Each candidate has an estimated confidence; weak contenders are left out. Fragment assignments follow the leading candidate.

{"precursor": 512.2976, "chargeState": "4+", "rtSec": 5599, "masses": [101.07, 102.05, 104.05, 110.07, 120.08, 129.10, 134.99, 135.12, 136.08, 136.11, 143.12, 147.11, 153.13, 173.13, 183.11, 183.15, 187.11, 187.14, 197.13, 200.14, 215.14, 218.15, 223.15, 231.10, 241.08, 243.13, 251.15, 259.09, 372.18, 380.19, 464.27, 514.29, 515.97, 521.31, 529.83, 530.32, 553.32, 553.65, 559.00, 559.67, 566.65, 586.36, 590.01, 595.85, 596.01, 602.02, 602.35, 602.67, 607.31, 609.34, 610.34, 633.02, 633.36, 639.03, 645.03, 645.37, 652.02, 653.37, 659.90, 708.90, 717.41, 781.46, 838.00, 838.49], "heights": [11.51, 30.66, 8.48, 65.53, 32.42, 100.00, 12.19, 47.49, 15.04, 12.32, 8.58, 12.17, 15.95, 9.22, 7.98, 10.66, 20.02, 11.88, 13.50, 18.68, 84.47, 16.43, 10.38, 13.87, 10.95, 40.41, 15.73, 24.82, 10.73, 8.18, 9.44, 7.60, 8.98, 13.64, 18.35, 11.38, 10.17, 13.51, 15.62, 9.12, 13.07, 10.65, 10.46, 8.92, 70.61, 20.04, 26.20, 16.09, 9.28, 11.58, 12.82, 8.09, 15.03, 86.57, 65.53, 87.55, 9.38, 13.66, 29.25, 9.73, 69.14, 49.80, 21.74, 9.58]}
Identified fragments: 147.11 y1, 218.15 y2, 586.36 y10²⁺, 659.90 y11²⁺, 717.41 y12²⁺, 781.46 y13²⁺, 521.31 y13³⁺, 838.00 y14²⁺, 559.00 y14³⁺, 602.02 y15³⁺, 645.03 y16³⁺, 243.13 b2, 372.18 b3, 610.34 b15³⁺, 129.10 y1-H2O, 200.14 y2-H2O, 464.27 y8-H2O²⁺, 708.90 y12-NH3²⁺, 215.14 a2, 102.05 E immonium, 120.08 F immonium, 645.37 y16³⁺ M+1
Sequence: IEEIKDFLLTARRKDAK
Reliability: confident
Molecular formula: C91H156N26O27; Monoisotopic mass: 2045.1633 Da; Protein: Large ribosomal subunit protein eL38 (RPL38, P63173); Residues: 5-21; Observed mass: 2045.161 Da; Stretches of unproven order: L8-D15

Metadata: The biological source of the sample is Homo sapiens. Q-Exactive Plus LC-MS/MS proteomics of cell lysate; S1-S4 are fractions or sample sets, with 'Neg' and 'Pos' probably denoting set labels. Enzymatic digestion was performed using trypsin. Dissociation method: HCD.